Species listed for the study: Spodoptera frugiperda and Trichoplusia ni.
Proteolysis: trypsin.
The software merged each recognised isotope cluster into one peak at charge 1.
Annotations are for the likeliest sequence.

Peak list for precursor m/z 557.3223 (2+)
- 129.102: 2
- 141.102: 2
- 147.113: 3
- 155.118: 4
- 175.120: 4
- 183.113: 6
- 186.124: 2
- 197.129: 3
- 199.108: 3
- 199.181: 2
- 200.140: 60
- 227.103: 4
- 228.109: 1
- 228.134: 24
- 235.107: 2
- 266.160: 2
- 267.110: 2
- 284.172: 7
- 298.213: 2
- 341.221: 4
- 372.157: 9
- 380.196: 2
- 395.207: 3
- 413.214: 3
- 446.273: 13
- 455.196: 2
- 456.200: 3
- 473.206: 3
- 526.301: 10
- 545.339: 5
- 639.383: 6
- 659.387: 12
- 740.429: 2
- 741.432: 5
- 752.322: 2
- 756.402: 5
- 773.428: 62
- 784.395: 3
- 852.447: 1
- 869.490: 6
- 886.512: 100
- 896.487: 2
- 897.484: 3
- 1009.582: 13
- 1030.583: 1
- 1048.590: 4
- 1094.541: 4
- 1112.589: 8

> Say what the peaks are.
- 886.512: y8
- 773.428: y7
- 200.140: a2
- 228.134: b2
- 446.273: y4
- 659.387: y6
- 869.490: y8-17
- 756.402: y7-17
- 545.339: y5
- 175.120: y1
- 341.221: b3

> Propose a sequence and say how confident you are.
NIINNVGTLR (0.99)

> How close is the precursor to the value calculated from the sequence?
The m/z calculates to 557.3224, so the error is -0.1 ppm.